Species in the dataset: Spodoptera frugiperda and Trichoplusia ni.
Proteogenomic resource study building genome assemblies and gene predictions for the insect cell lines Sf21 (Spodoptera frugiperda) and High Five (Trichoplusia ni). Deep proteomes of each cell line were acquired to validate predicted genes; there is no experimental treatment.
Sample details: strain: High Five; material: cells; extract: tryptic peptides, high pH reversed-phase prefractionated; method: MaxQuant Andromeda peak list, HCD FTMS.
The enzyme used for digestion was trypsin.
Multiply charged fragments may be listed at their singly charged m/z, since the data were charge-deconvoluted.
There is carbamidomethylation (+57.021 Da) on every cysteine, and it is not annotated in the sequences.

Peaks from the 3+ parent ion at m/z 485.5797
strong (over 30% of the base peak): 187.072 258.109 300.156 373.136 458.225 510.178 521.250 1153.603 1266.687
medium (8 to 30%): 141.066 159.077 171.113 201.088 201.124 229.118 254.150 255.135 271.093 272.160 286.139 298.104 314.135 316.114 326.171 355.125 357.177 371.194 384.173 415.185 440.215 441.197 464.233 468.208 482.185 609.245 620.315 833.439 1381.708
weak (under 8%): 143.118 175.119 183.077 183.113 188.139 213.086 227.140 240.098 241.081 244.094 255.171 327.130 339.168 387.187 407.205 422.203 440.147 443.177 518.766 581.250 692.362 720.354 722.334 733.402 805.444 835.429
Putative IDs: {"ADIGEVLLVGGMTR with an aluminium ion in place of three protons (+23.958 Da); the site is not settled": "high"}
Species: Trichoplusia ni
Observed mass: 1453.717 Da
Fragment assignments: y1 175.119 | y3 407.205 | y4 464.233 | y5 521.250 | y6 620.315 | y7 733.402 | b2 187.072 | b3 300.156 | b4 357.177 | b5 510.178 | b6 609.245 | b7 722.334 | b4-H2O 339.168 | a2 159.077 | a3 272.160 | a5 482.185 | a6 581.250 | internal-DIG 286.139